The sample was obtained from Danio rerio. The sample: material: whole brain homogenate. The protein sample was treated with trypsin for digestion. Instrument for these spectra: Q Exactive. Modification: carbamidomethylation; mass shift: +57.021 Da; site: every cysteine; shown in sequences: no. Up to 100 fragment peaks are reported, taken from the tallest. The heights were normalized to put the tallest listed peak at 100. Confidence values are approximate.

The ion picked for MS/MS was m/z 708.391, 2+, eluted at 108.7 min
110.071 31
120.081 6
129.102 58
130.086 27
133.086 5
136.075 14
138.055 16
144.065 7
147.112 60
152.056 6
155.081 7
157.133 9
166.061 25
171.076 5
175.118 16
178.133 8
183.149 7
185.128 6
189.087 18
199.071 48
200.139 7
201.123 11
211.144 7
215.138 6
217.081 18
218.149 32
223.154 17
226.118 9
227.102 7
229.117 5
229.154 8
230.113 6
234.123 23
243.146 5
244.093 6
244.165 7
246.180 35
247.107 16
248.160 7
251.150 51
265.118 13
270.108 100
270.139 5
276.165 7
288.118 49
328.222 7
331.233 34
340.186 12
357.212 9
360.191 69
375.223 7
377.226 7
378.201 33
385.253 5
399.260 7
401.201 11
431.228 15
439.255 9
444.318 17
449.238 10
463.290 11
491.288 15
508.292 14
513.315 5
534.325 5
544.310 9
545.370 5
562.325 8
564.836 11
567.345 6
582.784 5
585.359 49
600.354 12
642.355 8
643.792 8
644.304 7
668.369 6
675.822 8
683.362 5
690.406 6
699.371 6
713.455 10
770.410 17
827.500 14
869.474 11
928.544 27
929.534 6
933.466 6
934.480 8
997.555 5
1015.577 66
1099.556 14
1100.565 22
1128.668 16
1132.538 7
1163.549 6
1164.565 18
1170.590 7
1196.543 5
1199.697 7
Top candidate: DTALSTNKPIEVK (0.99)
Modifications: none | Share of listed intensity explained: 48% | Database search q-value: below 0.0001 | Protein's organism: Danio rerio | Precursor neutral mass: 1414.767 Da
Matched peaks: {"y1-H2O": 129.102, "y1-NH3": 130.086, "y1": 147.112, "internal-AL-CO": 157.133, "internal-PI-CO": 183.149, "internal-AL": 185.128, "a2": 189.087, "b2-H2O": 199.071, "internal-LS": 201.123, "internal-PI": 211.144, "b2": 217.081, "internal-EV": 229.117, "y2-NH3": 229.154, "internal-NK": 243.146, "y2": 246.180, "b3-H2O": 270.108, "b3": 288.118, "internal-PIE": 340.186, "y3-H2O": 357.212, "y3": 375.223, "b4": 401.201, "internal-PIEV": 439.255, "y9 2+": 508.292, "y10 2+": 564.836, "y5-H2O": 567.345, "y5": 585.359, "y11 2+": 600.354, "y6": 713.455, "y7": 827.500, "y8": 928.544, "y9": 1015.577, "y10": 1128.668, "b11": 1170.590, "y11": 1199.697}